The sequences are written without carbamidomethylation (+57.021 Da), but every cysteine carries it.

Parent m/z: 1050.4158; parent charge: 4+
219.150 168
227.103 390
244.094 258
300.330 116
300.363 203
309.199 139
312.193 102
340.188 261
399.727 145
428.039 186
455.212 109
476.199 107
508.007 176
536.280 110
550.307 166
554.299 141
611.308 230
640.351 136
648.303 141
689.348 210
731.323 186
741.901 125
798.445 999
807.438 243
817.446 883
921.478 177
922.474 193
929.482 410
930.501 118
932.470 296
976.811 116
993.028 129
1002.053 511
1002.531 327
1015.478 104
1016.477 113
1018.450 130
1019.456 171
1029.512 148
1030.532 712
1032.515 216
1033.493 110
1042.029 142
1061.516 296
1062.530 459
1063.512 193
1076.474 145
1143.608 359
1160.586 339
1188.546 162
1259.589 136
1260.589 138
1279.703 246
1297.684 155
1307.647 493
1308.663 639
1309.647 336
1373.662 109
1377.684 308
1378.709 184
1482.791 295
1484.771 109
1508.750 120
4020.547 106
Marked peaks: {"y7": 798.445, "y7++": 399.727, "y8": 929.482, "y9": 1030.532, "y10": 1143.608, "y13": 1482.791, "y13++": 741.901, "b2": 244.094, "PEI internal": 340.188}
Peptide candidates:
#1 DQCCS[Phospho]GK[Label:2H(4)]GDMS[Phospho]DEDDENEFFDAPEIITMPENLGHK[Label:2H(4)] | 60%
Neutral mass: 4197.634 Da

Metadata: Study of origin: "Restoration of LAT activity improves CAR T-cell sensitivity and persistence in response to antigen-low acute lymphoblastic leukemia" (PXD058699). The material is from Homo sapiens. The sample: strain: Jurkat (CD22BBz CAR clone) co-incubated with NALM6; material: cells; time: 15 min co-incubation; extract: phosphopeptides (TiO2 and Fe-NTA enrichment); fraction: high pH fraction 11. For digestion, trypsin was used. The instrument was Q Exactive HF-X, and the fragmentation method was HCD.